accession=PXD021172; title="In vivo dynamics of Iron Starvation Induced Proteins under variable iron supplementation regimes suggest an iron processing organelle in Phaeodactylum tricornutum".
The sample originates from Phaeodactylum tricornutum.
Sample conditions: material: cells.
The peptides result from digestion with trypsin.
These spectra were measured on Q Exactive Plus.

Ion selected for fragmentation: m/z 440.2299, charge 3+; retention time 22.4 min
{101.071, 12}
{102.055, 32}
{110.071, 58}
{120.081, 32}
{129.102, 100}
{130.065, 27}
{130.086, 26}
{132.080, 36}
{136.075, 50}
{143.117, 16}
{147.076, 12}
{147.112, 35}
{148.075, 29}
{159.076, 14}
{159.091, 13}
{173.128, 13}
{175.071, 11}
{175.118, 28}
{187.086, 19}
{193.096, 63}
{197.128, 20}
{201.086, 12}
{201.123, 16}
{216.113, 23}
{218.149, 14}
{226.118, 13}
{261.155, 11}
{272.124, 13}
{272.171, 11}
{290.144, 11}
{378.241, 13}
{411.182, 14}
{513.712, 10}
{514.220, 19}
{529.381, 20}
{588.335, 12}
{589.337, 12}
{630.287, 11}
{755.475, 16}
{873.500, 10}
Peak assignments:
147.112	y1 +K
529.381	y4 +LLR
755.475	y6 +PE
378.241	y6^2
129.102	y1-H2O
130.086	y1-NH3
193.096	a1
102.055	imm(E)
136.075	imm(Y)
Peptide candidates: {"[Carbamidomethyl]-YNDNPELLRK": "35%"}
Precursor neutral mass: 1317.668 Da